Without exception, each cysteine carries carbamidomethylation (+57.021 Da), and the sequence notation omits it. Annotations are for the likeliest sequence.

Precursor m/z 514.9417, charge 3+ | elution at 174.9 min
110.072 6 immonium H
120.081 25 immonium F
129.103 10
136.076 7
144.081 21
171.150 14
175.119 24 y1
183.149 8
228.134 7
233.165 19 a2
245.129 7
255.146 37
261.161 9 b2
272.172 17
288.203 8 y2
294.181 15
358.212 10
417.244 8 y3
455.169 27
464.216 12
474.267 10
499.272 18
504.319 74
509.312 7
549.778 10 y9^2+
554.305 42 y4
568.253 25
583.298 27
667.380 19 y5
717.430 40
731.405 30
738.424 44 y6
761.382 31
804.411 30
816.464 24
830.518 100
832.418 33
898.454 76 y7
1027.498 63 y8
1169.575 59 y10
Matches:
  IFLAAECALHELR 0.99
Modified residues: only the fixed ones
Elemental formula: C69H111N19O19S
Calculated mass: 1541.8024 Da
Bonds covered: 11 of 12
From protein: glutamate--cysteine ligase (BN1205_023050, B6KJV5)
Position in protein: 69-81
Measured neutral mass: 1541.803 Da
Order not shown by the fragments: I1-F2

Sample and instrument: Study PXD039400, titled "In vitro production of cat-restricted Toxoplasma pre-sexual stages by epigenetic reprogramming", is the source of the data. The study's record names Homo sapiens and Toxoplasma gondii RH. Sample conditions: strain: RH AP2XII-1 mAID / AP2XI-2 mAID; material: infected human foreskin fibroblast cells; genotype: AP2XII-1 and AP2XI-2 conditional double knockdown (auxin-inducible degron); treatment: indole-3-acetic acid (AP2 depletion); time: 48 h; medium: DMEM with 10% fetal bovine serum. Proteolytic enzyme: trypsin. Tandem mass spectra were obtained on Q Exactive HF.